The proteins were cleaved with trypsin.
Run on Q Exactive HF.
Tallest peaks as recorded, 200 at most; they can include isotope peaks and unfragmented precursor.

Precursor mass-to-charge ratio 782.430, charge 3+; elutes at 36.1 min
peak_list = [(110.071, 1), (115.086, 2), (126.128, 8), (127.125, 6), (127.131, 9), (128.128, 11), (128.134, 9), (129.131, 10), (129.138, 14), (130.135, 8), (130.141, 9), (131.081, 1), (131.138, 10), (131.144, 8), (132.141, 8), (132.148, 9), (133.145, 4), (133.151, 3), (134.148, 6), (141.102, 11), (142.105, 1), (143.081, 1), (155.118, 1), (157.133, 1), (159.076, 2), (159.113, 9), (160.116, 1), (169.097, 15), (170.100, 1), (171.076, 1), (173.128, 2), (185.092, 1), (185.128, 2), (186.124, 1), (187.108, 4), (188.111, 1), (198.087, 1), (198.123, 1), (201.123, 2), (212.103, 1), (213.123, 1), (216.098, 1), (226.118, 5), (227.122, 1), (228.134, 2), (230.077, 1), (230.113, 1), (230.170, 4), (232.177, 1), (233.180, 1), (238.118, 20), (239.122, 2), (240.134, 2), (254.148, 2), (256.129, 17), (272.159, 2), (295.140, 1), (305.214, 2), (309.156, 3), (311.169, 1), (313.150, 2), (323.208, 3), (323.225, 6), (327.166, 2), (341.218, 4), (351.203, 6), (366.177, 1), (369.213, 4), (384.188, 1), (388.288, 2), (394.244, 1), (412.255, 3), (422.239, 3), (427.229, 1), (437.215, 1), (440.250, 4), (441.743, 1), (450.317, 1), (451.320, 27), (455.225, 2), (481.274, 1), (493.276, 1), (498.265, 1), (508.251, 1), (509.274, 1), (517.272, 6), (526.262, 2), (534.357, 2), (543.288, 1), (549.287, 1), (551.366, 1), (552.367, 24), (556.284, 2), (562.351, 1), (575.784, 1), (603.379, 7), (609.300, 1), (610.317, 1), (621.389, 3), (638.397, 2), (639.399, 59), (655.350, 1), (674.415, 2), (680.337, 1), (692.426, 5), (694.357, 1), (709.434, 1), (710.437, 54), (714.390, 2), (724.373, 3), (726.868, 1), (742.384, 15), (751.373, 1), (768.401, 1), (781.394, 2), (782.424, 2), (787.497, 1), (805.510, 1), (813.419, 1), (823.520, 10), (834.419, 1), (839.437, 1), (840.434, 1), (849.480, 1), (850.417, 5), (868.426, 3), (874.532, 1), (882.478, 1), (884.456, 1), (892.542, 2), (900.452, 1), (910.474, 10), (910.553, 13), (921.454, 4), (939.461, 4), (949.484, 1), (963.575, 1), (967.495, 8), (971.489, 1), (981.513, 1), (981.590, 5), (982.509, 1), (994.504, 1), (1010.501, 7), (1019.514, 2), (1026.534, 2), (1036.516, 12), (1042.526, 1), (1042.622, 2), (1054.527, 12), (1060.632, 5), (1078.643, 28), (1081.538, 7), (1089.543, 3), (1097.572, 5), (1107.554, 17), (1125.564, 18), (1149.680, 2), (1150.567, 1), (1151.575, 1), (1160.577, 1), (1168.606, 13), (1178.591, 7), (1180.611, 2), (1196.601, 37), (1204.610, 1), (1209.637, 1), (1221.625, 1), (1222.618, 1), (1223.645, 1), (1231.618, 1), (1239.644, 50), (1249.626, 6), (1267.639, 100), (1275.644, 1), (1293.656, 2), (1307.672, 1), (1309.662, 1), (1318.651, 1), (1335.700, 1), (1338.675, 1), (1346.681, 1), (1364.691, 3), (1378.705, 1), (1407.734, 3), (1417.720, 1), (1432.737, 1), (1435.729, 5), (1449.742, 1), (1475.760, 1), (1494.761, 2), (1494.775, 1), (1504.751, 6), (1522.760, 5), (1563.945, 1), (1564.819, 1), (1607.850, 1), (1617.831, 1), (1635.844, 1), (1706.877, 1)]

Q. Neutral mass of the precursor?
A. 2344.268 Da, where the mass equals 3 times (m/z − 1.00728).

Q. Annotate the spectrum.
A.
- 451.320: y1 +K[+304.2071]
- 552.367: y2 +T
- 639.399: y3 +S
- 710.437: y4 +A
- 823.520: y5 +L
- 910.553: y6 +S
- 981.590: y7 +A
- 1078.643: y8 +P
- 1149.680: y9 +A
- 187.108: b2 +SV
- 517.272: b5 +SSR
- 742.384: b7 +PQ
- 839.437: b8 +P
- 910.474: b9 +A
- 967.495: b10 +G
- 1054.527: b11 +S
- 1125.564: b12 +A
- 1196.601: b13 +A
- 1267.639: b14 +A
- 1364.691: b15 +P
- 1435.729: b16 +A
- 1522.760: b17 +S
- 1635.844: b18 +L
- 1706.877: b19 +A
- 534.357: y2-H2O
- 621.389: y3-H2O
- 692.426: y4-H2O
- 805.510: y5-H2O
- 892.542: y6-H2O
- 963.575: y7-H2O
- 1060.632: y8-H2O
- 169.097: b2-H2O
- 256.129: b3-H2O
- 724.373: b7-H2O
- 949.484: b10-H2O
- 1036.516: b11-H2O
- 1107.554: b12-H2O
- 1178.591: b13-H2O
- 1249.626: b14-H2O
- 1346.681: b15-H2O
- 1417.720: b16-H2O
- 1504.751: b17-H2O
- 1617.831: b18-H2O
- 159.113: a2
- 714.390: a7
- 882.478: a9
- 1026.534: a11
- 1097.572: a12
- 1168.606: a13
- 1239.644: a14
- 1407.734: a16
- 1494.761: a17
- 1607.850: a18
- 782.424: precursor^3+
- 115.086: internal-AA-CO
- 131.081: internal-SA-CO
- 143.081: internal-AA
- 157.133: internal-LA-CO
- 159.076: internal-SA
- 173.128: internal-SL-CO
- 185.128: internal-LA
- 198.087: internal-AGS-H2O
- 198.123: internal-PQ-CO
- 201.123: internal-SL
- 212.103: internal-SAA-H2O
- 216.098: internal-AGS
- 226.118: internal-PQ
- 230.113: internal-SAA
- 240.134: internal-AAP
- 254.148: internal-ASL-H2O
- 272.159: internal-ASL
- 311.169: internal-AAAP
- 313.150: internal-PAGS
- 327.166: internal-APAS
- 369.213: internal-PASL
- 384.188: internal-PAGSA
- 440.250: internal-PASLA
- 455.225: internal-PAGSAA
- 305.214: whole tag
- 126.128: reporter ion
- 127.125: reporter ion
- 127.131: reporter ion
- 128.128: reporter ion
- 128.134: reporter ion
- 129.131: reporter ion
- 129.138: reporter ion
- 130.135: reporter ion
- 130.141: reporter ion
- 131.138: reporter ion
- 131.144: reporter ion
- 132.141: reporter ion
- 132.148: reporter ion
- 133.145: reporter ion
- 133.151: reporter ion
- 134.148: reporter ion
- 160.116: a2 M+1
- 170.100: b2-H2O M+1
- 188.111: b2 M+1
- 227.122: internal-PQ M+1
- 840.434: b8 M+1

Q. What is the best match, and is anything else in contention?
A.
#1 SVSSRPQPAGSAAAPASLASTK[+304.2071] | 0.99

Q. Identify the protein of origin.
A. Synergin gamma (Synrg, Q9JKC9), residues 736 to 757.